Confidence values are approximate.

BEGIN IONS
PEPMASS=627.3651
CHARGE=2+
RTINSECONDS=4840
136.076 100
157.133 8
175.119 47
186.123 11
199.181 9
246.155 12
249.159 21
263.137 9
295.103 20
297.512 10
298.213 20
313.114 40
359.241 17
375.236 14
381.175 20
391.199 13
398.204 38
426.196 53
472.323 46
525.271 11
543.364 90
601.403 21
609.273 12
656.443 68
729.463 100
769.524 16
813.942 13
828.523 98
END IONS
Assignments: 175.119 y1 | 295.103 b3-18 | 313.114 b3 | 375.236 y3 | 398.204 a4 | 426.196 b4 | 525.271 b5 | 601.403 y5 | 729.463 y6 | 828.523 y7
Rank 1: (-17.03)-QSNIVQLILSR, 85%; or (-17.03)-QSNLVQLILSR, 10%
PTMs: cyclisation to pyroglutamate on the N-terminus | Molecular formula: C55H96N16O17 | Theoretical neutral mass: 1252.7139 Da | Precursor mass error: +1.4 ppm | Share of listed intensity explained: 47% | Bonds covered: 6 of 10 | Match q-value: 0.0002
Likely interfering peptide: LYNVEATSYALLALLAR, 3+, precursor 627.69. Ions: 246.155 y2 | 359.241 y3 | 391.199 b3 | 472.323 y4 | 543.364 y5 | 656.443 y6

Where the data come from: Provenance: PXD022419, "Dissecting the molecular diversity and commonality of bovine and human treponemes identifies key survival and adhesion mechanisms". Experimental condition: organism: Treponema pedis; material: cell pellet. The enzyme used for digestion was trypsin. The experiment used Q Exactive as its mass spectrometer.